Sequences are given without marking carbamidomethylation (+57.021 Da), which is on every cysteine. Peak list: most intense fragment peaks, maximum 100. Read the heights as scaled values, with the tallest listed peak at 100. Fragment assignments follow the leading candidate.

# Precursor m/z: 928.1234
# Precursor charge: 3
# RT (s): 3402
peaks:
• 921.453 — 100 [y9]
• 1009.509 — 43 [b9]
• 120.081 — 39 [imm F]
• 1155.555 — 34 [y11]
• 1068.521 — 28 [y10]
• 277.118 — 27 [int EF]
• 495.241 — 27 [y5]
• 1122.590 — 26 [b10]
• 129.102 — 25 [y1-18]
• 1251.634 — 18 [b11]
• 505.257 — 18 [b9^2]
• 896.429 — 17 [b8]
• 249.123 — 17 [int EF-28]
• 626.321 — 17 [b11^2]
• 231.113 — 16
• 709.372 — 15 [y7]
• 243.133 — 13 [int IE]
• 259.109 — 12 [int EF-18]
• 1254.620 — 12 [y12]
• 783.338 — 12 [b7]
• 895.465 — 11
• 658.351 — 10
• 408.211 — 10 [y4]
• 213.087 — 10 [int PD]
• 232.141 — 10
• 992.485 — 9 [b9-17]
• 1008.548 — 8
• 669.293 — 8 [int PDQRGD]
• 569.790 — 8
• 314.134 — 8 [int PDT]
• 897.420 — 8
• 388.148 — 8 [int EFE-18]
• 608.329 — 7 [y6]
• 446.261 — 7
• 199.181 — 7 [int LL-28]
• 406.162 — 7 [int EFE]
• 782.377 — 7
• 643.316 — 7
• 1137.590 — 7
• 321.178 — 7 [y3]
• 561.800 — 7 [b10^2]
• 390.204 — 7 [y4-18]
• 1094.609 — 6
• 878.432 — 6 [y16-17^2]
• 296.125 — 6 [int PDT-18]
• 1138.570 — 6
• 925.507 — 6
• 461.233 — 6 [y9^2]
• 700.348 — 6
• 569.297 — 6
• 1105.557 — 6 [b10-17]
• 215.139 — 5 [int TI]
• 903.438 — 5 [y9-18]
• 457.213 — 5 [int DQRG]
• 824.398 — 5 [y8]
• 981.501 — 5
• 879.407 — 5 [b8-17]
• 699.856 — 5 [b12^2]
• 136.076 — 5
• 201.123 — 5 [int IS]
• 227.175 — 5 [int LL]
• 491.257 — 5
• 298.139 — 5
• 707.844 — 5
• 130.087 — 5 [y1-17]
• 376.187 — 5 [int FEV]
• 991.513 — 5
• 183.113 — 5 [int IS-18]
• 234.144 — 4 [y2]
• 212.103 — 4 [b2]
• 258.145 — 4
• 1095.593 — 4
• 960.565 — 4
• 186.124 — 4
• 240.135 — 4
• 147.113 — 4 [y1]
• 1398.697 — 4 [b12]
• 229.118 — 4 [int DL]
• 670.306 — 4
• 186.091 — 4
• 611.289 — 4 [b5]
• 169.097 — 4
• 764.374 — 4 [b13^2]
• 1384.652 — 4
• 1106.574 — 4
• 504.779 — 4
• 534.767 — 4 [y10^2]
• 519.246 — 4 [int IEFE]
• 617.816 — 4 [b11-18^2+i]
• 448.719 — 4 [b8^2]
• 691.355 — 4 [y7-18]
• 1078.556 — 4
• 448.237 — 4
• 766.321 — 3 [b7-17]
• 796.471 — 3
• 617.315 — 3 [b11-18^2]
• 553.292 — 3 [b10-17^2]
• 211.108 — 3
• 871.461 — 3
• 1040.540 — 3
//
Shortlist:
1. NPDQRGDLLIEFEVSFPDTISSSSK as its M+1 isotope (confidence 0.90)
Modified residues: none
Formula: C121H189N31O44
Matched intensity: 77%
Bonds covered: 20 of 24
Organism: Homo sapiens
Precursor neutral mass: 2781.348 Da (M+1 peak)
Order not shown by the fragments: N1-P2, D3-R5, G6-D7

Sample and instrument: The material is from Homo sapiens. Proteolysis was carried out with trypsin. For these spectra the fragmentation method was HCD.